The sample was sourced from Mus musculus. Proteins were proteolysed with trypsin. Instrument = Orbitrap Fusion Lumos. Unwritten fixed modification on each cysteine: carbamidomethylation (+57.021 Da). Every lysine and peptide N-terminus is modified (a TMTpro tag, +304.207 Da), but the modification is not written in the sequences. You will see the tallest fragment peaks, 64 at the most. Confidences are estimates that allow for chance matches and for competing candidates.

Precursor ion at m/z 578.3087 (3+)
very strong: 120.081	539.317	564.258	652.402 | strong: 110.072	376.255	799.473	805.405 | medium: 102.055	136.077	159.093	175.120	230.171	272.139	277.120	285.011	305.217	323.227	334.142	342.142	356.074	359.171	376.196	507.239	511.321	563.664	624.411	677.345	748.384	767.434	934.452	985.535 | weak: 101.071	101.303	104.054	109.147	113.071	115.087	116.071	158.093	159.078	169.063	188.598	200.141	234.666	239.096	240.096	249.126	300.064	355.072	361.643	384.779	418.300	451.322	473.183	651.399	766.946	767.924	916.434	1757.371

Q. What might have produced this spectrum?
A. AYIFEGALGMSNR 99%

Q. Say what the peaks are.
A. 102.055 -> imm. E | 104.054 -> imm. M | 120.081 -> imm. F | 136.077 -> imm. Y | 158.093 -> y1-NH3 | 175.120 -> y1 | 188.598 -> y3^2+ | 249.126 -> int. FE-CO | 272.139 -> y2-NH3 | 277.120 -> int. FE | 305.217 -> cleaved tag | 334.142 -> int. FEG | 359.171 -> y3-NH3 | 376.196 -> y3 | 376.255 -> b1 | 507.239 -> y4 | 511.321 -> a2 | 539.317 -> b2 | 564.258 -> y5 | 624.411 -> a3 | 652.402 -> b3 | 677.345 -> y6 | 748.384 -> y7 | 799.473 -> b4 | 805.405 -> y8 | 916.434 -> y9-H2O | 934.452 -> y9 | 985.535 -> b6

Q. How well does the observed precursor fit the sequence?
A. By calculation the m/z is 578.3052, which means an error of +6.0 ppm.

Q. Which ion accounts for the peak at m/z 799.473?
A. m/z 799.473 = b4; the first 4 residues (AYIF), charge 1+.

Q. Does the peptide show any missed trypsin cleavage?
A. Zero missed sites.